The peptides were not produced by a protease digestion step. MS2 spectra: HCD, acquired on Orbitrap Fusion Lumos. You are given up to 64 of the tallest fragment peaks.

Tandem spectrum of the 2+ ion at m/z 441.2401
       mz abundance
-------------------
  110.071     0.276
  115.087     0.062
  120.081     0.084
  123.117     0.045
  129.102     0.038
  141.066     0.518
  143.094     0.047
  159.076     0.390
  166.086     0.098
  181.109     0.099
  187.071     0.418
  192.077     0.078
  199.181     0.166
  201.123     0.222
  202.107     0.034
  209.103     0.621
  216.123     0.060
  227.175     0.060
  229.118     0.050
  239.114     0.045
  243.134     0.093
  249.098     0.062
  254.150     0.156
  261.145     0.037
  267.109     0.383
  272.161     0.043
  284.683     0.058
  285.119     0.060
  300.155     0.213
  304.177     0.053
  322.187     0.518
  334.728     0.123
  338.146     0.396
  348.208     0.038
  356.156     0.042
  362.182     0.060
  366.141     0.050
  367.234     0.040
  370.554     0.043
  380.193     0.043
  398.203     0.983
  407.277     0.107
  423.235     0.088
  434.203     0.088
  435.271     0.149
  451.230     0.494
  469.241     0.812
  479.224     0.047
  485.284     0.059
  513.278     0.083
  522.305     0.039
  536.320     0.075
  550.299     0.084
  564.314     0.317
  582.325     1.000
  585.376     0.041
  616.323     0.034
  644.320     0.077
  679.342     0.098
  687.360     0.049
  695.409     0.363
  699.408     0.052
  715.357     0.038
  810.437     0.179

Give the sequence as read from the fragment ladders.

The precursor appears at m/z 441.2401 with charge 2+; its neutral mass is 880.466 Da.

y series (read from the C-terminus; start 19.018, water plus a proton):
y2 261.145: +242.127 = a gap consistent with E + L/I, or K + N
y3 398.203: +137.058 = H
y4 469.241: +71.038 = A
y5 582.325: +113.084 = L/I
y6 695.409: +113.084 = L/I
y7 810.437: +115.028 = D
Spacing between the final y ion and MH+: 71.04 = A

b series, N-terminal end first, starting from the mass of a proton (1.007):
b? 187.071: +186.064 = a gap consistent with W, or A + D, or E + G
b? 300.155: +113.084 = L/I

Result: ADLLAH<242.127>, incomplete where a mass is shown. Each L may be isoleucine.

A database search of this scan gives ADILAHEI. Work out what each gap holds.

EI weighs 242.127, for the gap of 242.127.
The peptide's calculated mass is 880.465 Da.

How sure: 99%
Peak assignments:
261.145,y2 +EI
398.203,y3 +H
469.241,y4 +A
582.325,y5 +L
695.409,y6 +I
348.208,y6^2+
810.437,y7 +D
187.071,b2 +AD
300.155,b3 +I
243.134,y2-18
380.193,y3-18
451.230,y4-18
564.314,y5-18
159.076,a2
272.161,a3
181.109,AH-28 internal
199.181,IL-28 internal
201.123,DI-28 internal
209.103,AH internal
227.175,IL internal
229.118,DI internal
239.114,HE-28 internal
249.098,HE-18 internal
267.109,HE internal
322.187,LAH internal
338.146,AHE internal
435.271,ILAH internal
110.071,immonium H